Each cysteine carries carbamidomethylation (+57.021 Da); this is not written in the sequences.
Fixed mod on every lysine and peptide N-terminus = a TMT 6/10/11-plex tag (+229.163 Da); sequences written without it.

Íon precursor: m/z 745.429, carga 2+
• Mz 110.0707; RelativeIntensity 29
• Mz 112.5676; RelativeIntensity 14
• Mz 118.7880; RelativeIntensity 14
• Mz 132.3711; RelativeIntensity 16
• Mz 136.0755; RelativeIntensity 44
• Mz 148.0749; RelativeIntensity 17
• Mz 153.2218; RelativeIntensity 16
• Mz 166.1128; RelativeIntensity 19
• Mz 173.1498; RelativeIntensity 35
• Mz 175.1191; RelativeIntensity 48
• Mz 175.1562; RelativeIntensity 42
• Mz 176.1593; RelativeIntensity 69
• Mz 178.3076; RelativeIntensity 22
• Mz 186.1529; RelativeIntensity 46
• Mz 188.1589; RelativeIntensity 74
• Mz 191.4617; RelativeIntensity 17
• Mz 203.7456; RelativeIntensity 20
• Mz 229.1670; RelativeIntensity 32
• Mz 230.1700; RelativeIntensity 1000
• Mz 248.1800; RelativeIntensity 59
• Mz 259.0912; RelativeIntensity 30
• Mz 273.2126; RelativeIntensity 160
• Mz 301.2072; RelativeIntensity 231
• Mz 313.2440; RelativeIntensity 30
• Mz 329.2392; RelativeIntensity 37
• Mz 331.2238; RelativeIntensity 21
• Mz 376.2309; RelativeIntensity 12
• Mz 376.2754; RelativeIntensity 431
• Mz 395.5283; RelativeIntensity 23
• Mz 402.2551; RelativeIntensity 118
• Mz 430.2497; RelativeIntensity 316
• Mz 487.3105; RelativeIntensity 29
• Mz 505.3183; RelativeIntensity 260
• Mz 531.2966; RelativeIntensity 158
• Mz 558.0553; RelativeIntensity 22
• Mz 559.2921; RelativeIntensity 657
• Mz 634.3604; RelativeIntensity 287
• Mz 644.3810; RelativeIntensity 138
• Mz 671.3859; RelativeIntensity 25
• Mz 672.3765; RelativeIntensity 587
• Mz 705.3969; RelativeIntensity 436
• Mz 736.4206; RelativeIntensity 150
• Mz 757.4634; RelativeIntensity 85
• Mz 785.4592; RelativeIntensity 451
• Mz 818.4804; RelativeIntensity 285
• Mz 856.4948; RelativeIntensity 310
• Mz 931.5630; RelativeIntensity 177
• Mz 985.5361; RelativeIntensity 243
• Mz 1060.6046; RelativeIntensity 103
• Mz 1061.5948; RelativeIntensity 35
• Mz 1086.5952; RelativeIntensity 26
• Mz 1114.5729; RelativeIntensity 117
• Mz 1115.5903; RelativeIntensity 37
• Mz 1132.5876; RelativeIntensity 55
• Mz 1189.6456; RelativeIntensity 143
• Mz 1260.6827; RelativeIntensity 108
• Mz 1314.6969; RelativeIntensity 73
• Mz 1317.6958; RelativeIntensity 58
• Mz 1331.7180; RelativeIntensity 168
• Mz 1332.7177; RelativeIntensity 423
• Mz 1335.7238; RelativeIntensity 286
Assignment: AEELLAEEK (99%)
Modified residues: only the fixed ones
Formula: C60[13C]8H114N12[15N]2O22
Calculated monoisotopic mass: 1488.8441 Da
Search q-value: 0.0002
Measured neutral mass: 1488.843 Da
Order taken from the database: none
Assignments: whole tag at 230.1700, b3 at 559.2921, b4 at 672.3765, b5 at 785.4592, y4 at 705.3969, y1 at 376.2754, b2 at 430.2497, b6 at 856.4948, y3 at 634.3604, y5 at 818.4804, y2 at 505.3183, b7 at 985.5361, b1 at 301.2072, y6 at 931.5630, a1 at 273.2126, a3 at 531.2966, precursor-H2O++ at 736.4206, y8 at 1189.6456, a4 at 644.3810, a2 at 402.2551, b8 at 1114.5729, y7 at 1060.6046, a5 at 757.4634, internal-EE at 259.0912, y2-H2O at 487.3105

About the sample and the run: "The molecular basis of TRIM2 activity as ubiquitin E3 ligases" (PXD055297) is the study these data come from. The study covers Homo sapiens and Mus musculus. The study identifies ubiquitination substrates of the E3 ligase TRIM2 with ubiquitin-specific proximity labelling and TMT proteomics in transfected HEK293-T cells, maps TMEM106B ubiquitination sites and interactors, and profiles the full proteome of wild type versus TRIM2/TRIM3 double knockout mouse stem cell-derived neurons. enzyme=trypsin. The experiment used HCD for fragmentation.